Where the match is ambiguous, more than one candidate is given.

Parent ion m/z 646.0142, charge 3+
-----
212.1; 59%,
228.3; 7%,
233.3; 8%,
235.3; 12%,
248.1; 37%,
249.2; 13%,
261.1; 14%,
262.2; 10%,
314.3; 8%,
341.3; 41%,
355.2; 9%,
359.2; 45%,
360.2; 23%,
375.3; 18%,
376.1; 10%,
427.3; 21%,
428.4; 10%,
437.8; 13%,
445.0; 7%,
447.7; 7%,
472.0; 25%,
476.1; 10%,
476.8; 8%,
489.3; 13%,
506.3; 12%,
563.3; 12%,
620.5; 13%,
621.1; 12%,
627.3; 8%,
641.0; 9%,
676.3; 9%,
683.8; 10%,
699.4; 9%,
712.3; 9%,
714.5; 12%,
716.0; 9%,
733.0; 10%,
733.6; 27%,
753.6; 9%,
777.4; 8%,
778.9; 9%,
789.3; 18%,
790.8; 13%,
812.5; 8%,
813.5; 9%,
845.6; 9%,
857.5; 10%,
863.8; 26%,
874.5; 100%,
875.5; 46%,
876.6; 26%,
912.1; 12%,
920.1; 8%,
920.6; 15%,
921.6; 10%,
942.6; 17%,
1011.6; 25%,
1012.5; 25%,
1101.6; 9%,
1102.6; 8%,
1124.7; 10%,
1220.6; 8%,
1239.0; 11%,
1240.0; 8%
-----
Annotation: 248.1 is y2 +TK | 777.4 is y8 | 874.5 is y9 +P | 437.8 is y9^2 | 1011.6 is y10 +H | 506.3 is y10^2 | 1124.7 is y11 +L | 683.8 is y13^2 +QL | 733.0 is y14^2 +V | 789.3 is y15^2 +I | 920.1 is y17^2 +NF | 212.1 is b2 +PN | 359.2 is b3 +F | 699.4 is b6 +IVQ | 812.5 is b7 +L | 1220.6 is y12-NH3 | 341.3 is b3-H2O or b6-H2O^2 | 875.5 is y9+i
Match: PNFIVQLLHPAAANSDTK
Estimated probability: 0.99
Competing matches: none close
Modifications: none
Intensity explained: 45%
Bond coverage: 11 of 17
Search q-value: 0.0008
Measured neutral mass: 1935.021 Da

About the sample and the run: Organism of origin: Arabidopsis thaliana. Conditions of this sample: genotype: DCS4 overexpression (Flag tag); treatment: immunoprecipitation bait DCS4 (Flag tag). Protease: trypsin. These are HCD spectra acquired on Orbitrap Fusion. The fragment scans are low resolution (about ±0.5 m/z).